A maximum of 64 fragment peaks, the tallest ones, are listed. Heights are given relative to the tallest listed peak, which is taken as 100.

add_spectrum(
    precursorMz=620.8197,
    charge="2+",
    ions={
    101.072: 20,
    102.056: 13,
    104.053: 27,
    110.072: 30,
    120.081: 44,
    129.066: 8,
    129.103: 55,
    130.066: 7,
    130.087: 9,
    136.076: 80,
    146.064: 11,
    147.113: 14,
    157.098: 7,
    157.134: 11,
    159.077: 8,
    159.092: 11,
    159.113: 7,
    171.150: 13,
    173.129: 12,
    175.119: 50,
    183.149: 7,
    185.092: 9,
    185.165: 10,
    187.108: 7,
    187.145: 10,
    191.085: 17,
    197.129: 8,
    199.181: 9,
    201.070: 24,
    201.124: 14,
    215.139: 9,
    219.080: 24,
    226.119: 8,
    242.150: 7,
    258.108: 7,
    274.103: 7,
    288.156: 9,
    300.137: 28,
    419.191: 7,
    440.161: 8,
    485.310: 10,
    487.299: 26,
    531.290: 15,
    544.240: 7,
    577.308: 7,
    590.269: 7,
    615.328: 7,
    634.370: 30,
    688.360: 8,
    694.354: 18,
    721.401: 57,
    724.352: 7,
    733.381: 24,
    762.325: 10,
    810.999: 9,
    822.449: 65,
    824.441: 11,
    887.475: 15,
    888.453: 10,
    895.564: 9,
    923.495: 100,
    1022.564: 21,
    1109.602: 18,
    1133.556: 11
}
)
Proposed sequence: MSVTTSFGAIAR, firm, 99%
Mods: none | Precursor error: -2.7 ppm | Matched intensity: 52% | Backbone bonds with an ion: 8 of 11 | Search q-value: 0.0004 | Source protein: ER membrane protein complex subunit 1 (Tb04.5E12.1170, Q57ZY7) | Protein's organism: Trypanosoma brucei | Precursor neutral mass: 1239.625 Da | Order not fixed by the main ion series: G8-A11
Peak labels:
- 175.119: y1
- 487.299: y5
- 634.370: y6
- 721.401: y7
- 822.449: y8
- 923.495: y9
- 1022.564: y10
- 1109.602: y11
- 219.080: b2
- 201.070: b2-H2O
- 300.137: b3-H2O
- 191.085: a2
- 101.072: int. GA-CO
- 129.066: int. GA
- 159.113: int. SV-CO
- 173.129: int. VT-CO
- 187.108: int. SV
- 201.124: int. VT
- 242.150: int. GAI
- 288.156: int. SVT
- 104.053: immonium M
- 120.081: immonium F

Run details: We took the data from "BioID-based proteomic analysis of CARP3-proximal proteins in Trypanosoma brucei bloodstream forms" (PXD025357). Source species: Trypanosoma brucei. The sample: material: cells; time: bloodstream form. Enzyme: trypsin. What were the spectra measured on? Q Exactive. Fragment m/z values are singly charged equivalents where a charge could be assigned, and as recorded otherwise.